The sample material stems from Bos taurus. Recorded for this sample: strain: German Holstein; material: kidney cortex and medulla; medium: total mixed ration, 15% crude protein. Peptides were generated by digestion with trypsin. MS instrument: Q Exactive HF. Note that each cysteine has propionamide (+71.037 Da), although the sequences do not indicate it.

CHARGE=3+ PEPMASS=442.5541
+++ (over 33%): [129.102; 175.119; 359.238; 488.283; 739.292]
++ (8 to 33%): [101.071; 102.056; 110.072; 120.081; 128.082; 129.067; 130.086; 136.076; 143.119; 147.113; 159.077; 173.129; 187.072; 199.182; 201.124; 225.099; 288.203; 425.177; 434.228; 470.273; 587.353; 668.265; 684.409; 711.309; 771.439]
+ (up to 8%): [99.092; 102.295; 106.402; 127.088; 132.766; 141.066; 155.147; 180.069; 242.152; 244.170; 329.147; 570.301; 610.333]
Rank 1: DASHEQAVEAIR
Confidence in the match: 0.99
Other candidates: -
Modified residues: none | Theoretical neutral mass: 1324.6371 Da | Matched intensity: 52% | Bonds covered: 7 of 11 | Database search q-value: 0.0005 | Source protein: Multiple PDZ domain protein (MPDZ, A0A3Q1LKW6) | Residues: 1220-1231 | Species: Bos taurus | Observed mass: 1324.640 Da
Peak labels:
y4	488.283
y1	175.119
y3	359.238
imm(H)	110.072
a2	159.077
b6	668.265
y5	587.353
internal-SH	225.099
y4-18	470.273
imm(E)	102.056
b2	187.072
internal-ASHE	425.177
imm(Q)	101.071
y2	288.203
internal-EQA	329.147
y10(2+)	570.301